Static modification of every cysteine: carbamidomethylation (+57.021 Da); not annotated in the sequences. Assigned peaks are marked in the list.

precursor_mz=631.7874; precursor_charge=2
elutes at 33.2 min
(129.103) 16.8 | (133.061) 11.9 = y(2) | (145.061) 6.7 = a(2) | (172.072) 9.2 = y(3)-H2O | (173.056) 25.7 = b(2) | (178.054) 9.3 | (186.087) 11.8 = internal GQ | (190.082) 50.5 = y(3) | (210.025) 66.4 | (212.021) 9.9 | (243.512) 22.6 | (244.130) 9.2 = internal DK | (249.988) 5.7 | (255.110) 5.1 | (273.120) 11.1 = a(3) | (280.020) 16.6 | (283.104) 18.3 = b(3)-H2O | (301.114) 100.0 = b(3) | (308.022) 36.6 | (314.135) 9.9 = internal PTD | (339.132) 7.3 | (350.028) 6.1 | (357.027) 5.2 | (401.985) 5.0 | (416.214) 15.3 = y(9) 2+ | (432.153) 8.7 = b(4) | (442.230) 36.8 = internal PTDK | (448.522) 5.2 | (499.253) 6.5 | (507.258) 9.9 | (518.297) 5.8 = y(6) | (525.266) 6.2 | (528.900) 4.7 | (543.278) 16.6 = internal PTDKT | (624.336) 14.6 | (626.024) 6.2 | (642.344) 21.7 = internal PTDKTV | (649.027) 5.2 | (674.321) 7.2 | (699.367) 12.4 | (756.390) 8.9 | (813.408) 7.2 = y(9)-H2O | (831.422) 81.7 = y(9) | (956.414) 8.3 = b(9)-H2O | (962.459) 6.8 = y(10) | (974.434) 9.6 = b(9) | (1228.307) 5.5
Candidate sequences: {"DGQMPTDKTVGGG": "firm"}
Calculated mass: 1261.5609 Da

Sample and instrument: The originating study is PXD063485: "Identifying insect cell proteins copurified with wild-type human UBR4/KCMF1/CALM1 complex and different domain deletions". Sample organism: Trichoplusia ni. Experimental condition: strain: High Five cells; material: purified recombinant human UBR4/KCMF1/CALM1 complex with copurified insect proteins; extract: HisTrap affinity and size-exclusion purification. Proteolysis: Asp-N. The measurements used Orbitrap Exploris 480 as the mass spectrometer and HCD for fragmentation.